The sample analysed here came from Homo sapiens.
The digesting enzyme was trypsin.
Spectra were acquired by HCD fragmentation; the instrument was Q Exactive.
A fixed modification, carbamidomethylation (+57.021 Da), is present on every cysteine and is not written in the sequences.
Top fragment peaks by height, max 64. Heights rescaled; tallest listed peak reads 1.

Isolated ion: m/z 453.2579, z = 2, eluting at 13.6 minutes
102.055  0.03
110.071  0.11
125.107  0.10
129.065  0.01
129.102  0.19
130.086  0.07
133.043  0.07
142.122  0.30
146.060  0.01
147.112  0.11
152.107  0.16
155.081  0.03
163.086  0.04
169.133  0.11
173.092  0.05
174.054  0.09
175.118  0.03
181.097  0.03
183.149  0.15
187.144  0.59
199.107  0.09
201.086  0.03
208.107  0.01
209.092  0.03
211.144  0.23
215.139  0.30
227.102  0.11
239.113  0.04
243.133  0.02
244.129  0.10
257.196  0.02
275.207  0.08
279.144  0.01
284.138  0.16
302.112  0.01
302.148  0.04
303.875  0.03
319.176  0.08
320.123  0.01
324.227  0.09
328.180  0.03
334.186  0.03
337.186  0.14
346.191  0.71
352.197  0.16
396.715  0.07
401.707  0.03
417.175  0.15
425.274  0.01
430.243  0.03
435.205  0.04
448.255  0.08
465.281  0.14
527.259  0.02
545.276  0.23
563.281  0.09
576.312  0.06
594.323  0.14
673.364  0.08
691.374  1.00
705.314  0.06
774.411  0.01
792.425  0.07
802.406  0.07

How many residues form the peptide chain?
7 residues long.

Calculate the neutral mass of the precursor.
Subtract 1.00728 from the m/z and multiply the result by 2: 904.501 Da.

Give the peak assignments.
147.112 = y1; 275.207 = y2; 465.281 = y3; 594.323 = y4; 691.374 = y5; 346.191 = y5²⁺; 792.425 = y6; 396.715 = y6²⁺; 215.139 = b2; 129.102 = y1-H2O; 130.086 = y1-NH3; 257.196 = y2-H2O; 448.255 = y3-NH3; 576.312 = y4-H2O; 673.364 = y5-H2O; 337.186 = y5-H2O²⁺; 774.411 = y6-H2O; 187.144 = a2; 181.097 = int TP-H2O; 199.107 = int TP; 209.092 = int PE-H2O; 227.102 = int PE; 302.112 = int EW(kyn)-H2O; 319.176 = int W(kyn)K; 320.123 = int EW(kyn); 417.175 = int PEW(kyn); 102.055 = E immonium

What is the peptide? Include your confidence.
{"LTPEW(kyn)KK": "90%"}

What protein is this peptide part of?
Protein disulfide-isomerase A6 (PDIA6, Q15084), residues 61 to 67.

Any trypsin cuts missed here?
1; cleavage was missed after K6.

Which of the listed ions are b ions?
b2.